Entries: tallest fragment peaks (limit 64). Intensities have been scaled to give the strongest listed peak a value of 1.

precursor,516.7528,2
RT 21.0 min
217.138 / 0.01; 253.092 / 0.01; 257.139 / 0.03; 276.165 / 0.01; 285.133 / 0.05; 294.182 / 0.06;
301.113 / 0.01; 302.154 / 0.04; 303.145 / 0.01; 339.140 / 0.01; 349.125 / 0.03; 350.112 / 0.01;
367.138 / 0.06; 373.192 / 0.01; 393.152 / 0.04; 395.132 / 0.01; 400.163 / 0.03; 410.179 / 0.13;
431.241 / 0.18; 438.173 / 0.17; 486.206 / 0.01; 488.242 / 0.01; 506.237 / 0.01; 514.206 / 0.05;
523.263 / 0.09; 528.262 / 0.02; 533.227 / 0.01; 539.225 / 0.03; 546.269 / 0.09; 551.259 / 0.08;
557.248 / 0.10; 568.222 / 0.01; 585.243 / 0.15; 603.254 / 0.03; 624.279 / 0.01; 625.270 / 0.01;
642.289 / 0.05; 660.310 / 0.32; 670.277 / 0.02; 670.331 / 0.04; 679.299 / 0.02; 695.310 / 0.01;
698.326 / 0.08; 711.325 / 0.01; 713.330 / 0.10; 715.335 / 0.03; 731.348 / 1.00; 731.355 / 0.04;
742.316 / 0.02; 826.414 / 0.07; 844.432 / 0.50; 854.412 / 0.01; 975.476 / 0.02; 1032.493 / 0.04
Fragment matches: y6 = 731.348; y7 = 844.432; y5 = 660.310; y3 = 431.241; ANDH internal = 438.173; b6-NH3 = 585.243; y6-H2O = 713.330; y4 = 546.269; y7-H2O = 826.414; y2 = 294.182; NDH internal = 367.138; HF internal = 285.133; NDHF internal = 514.206; b3 = 302.154; precursor = 1032.493; HF-CO internal = 257.139; DHF internal = 400.163; y8 = 975.476; y4-H2O = 528.262; AND internal = 301.113; b4 = 373.192; y8^2+ = 488.242; DH internal = 253.092
Best hit: GMIANDHFK (99%)
Mass error: +5.0 ppm
Matched intensity: 75%
Backbone bonds with an ion: 7 of 8
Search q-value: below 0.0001
Protein's organism: Caulobacter vibrioides
Residues whose order the peaks leave open: F8-K9

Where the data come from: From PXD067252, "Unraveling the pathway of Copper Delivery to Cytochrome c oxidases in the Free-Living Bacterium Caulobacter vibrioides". Sample: Caulobacter vibrioides NA1000. Recorded for this sample: strain: NA1000; material: whole cells. The sample was digested using trypsin. MS instrument: timsTOF Pro.